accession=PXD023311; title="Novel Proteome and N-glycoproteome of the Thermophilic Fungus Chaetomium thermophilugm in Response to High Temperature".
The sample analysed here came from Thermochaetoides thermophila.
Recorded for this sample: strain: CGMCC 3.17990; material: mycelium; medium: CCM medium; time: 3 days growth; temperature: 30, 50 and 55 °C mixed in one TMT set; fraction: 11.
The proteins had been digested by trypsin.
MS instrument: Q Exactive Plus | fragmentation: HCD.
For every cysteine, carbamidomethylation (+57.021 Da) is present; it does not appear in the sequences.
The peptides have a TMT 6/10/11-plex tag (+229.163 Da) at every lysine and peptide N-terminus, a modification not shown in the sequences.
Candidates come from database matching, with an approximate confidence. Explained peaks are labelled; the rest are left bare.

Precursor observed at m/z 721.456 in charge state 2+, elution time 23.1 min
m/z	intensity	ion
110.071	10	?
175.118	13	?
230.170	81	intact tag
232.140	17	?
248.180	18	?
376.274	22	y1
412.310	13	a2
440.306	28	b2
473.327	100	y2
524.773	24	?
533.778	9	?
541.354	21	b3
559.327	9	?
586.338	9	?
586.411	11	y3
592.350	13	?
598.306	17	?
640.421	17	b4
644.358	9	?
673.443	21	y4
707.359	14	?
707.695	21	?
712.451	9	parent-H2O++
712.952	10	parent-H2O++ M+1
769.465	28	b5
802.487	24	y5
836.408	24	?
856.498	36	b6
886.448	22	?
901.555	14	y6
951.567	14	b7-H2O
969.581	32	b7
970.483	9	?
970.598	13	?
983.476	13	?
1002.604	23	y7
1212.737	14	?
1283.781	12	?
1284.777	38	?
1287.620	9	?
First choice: PITVESLPK (prob. 99%)
Mods: only the fixed ones; Theoretical neutral mass: 1440.8958 Da; Explained intensity: 60%; Cleavages seen: 7 of 8; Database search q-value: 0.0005; Source protein: Glutamine synthetase (CTHT_0010780, G0S0P7); Species: Chaetomium thermophilum; Order not fixed by the main ion series: P1-I2